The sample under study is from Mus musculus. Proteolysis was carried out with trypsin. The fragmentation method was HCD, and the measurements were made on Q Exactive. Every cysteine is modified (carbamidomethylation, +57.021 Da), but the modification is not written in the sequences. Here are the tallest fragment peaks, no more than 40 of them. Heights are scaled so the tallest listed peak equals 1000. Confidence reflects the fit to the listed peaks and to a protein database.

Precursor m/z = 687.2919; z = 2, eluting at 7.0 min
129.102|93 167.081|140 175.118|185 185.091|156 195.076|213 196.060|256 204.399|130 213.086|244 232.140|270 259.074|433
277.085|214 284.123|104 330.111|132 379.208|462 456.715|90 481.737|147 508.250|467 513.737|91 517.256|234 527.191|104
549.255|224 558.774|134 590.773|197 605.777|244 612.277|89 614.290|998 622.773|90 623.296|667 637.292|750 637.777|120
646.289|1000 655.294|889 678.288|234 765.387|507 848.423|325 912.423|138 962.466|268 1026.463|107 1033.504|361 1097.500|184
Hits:
- EM(+15.99)ANM(+15.99)KEEFGR	confident, 99%
Modified residues: oxidation on M2 and oxidation on M5
Chemical formula: C55H88N16O21S2
Calculated monoisotopic mass: 1372.5751 Da
Precursor error: -4.3 ppm
Explained intensity: 63%
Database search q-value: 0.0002
From protein: Myosin-6 (Myh6, Q02566)
Protein's organism: Mus musculus
Residues the ladder does not order: none
Matched peaks:
175.118  y_1
213.086  b_2-CH4SO
232.140  y_2
259.074  b_2-H2O
277.085  b_2
284.123  b_3-CH4SO
330.111  b_3-H2O
379.208  y_3
456.715  y_7^2
481.737  y_8-CH4SO^2
508.250  y_4
513.737  y_8^2
517.256  y_9-CH4SO^2
549.255  y_9^2
590.773  y_10-CH4SO^2
622.773  y_10^2
637.292  y_5
655.294  parent-CH4SO^2
678.288  parent-H2O^2
765.387  y_6
848.423  y_7-CH4SO
912.423  y_7
962.466  y_8-CH4SO
1026.463  y_8
1033.504  y_9-CH4SO
1097.500  y_9